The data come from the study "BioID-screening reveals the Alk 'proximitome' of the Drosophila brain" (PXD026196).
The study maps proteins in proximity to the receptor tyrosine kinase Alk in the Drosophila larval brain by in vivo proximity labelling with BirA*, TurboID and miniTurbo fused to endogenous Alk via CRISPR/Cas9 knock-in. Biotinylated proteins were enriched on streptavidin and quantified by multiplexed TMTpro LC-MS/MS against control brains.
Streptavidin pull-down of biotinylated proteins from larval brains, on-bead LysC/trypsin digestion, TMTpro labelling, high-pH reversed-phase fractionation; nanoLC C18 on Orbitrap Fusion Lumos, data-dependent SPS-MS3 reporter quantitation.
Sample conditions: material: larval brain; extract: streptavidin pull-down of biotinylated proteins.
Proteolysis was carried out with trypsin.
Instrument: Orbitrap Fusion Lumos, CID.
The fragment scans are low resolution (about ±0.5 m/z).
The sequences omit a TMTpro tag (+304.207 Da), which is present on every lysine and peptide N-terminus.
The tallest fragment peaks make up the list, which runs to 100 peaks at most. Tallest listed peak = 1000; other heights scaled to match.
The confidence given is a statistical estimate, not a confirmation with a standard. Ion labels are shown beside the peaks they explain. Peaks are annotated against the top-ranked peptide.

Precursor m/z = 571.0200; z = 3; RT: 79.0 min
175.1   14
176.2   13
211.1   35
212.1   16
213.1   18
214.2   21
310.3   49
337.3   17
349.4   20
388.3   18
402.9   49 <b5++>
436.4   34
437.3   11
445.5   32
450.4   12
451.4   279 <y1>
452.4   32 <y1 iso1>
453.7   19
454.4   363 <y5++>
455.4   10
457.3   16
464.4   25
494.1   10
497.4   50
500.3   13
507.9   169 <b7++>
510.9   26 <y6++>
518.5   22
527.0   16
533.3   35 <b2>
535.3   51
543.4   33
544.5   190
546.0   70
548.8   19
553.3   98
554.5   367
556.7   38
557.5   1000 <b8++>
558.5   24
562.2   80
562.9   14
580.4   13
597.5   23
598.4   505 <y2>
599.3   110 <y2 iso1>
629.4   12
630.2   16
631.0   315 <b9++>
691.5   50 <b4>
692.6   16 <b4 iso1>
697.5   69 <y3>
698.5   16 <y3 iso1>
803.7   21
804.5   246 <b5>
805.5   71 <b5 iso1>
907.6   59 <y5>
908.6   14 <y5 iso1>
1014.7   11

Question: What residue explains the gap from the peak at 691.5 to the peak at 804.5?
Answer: Subtraction gives 113.0, which matches the residue mass of leucine or isoleucine (L/I) (113.1).

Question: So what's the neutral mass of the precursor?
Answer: 1710.038 Da. Working: subtract the proton mass 1.00728 from the m/z, then multiply by 3.

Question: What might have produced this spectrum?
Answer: NNSALPLVFK, almost certain